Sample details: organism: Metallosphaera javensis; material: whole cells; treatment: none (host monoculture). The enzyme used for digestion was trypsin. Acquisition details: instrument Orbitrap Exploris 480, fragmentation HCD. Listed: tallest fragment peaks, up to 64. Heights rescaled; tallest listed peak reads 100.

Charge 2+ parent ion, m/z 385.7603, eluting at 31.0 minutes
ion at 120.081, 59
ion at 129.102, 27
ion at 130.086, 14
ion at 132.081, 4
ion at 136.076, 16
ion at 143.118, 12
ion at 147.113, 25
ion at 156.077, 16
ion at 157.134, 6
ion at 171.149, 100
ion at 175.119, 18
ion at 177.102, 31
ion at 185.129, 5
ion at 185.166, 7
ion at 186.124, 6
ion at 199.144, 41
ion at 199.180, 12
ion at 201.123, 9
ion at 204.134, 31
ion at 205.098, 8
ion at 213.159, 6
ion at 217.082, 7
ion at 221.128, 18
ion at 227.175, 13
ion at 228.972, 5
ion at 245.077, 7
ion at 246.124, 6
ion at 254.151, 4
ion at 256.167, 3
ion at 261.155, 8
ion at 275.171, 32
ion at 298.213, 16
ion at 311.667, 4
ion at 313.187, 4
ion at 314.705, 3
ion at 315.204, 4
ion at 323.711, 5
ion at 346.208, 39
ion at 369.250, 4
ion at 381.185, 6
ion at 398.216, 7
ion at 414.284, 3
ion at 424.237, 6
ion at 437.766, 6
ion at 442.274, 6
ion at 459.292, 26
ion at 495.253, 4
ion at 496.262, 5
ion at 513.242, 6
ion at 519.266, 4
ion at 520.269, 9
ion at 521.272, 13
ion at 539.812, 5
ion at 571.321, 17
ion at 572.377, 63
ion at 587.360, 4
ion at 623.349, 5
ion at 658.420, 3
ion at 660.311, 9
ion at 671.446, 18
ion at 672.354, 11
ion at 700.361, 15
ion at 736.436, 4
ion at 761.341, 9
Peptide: VVLLAAGK
Confidence in the match: 99%
Formula: C36H67N9O9
Mass error: -0.2 ppm
Explained intensity: 56%
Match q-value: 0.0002
Observed mass: 769.506 Da
Order taken from the database: none
Fragment annotation: [(171.149, "a2"), (572.377, "y6"), (199.144, "b2"), (346.208, "y4"), (275.171, "y3"), (204.134, "y2"), (129.102, "y1-H2O"), (459.292, "y5"), (147.113, "y1"), (671.446, "y7"), (298.213, "int(LLA)"), (130.086, "y1-NH3"), (227.175, "int(LL)"), (199.180, "int(LL-CO)"), (185.166, "int(VL-CO)"), (157.134, "int(LA-CO)"), (186.124, "y2-H2O"), (213.159, "int(VL)"), (185.129, "int(LA)"), (313.187, "int(LAAG)"), (369.250, "int(LLAA)"), (256.167, "int(LAA)")]